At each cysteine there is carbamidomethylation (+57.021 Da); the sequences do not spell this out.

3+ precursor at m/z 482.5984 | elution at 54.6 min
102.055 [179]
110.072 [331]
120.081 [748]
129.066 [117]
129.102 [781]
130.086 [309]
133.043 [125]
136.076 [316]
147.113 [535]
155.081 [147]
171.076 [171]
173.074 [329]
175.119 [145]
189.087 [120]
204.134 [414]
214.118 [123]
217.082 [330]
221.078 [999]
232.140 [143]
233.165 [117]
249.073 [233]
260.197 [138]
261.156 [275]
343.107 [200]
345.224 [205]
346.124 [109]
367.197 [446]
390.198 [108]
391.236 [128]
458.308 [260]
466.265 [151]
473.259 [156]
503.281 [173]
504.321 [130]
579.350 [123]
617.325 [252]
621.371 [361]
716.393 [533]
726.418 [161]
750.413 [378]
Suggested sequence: KPDHELFLVYGK (confidence 0.99)
Modifications: none; Molecular formula: C69H104N16O18; Share of listed intensity explained: 41%; Protein: Low density lipoprotein receptor-related protein 1Ab (LOC127376798, A0A8C4EJQ8); Taxon: Dicentrarchus labrax
Peak identities:
129.102,y1-H2O
120.081,F immonium
147.113,y1
367.197,y3
204.134,y2
110.072,H immonium
136.076,Y immonium
130.086,y1-NH3
102.055,E immonium
726.418,y6
466.265,y4
579.350,y5

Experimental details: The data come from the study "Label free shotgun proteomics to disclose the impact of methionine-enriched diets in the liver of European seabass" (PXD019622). Species of origin: Dicentrarchus labrax. Sample details: material: liver; time: 85 days of feeding. Proteolytic enzyme: trypsin. The peptides were measured on Q Exactive.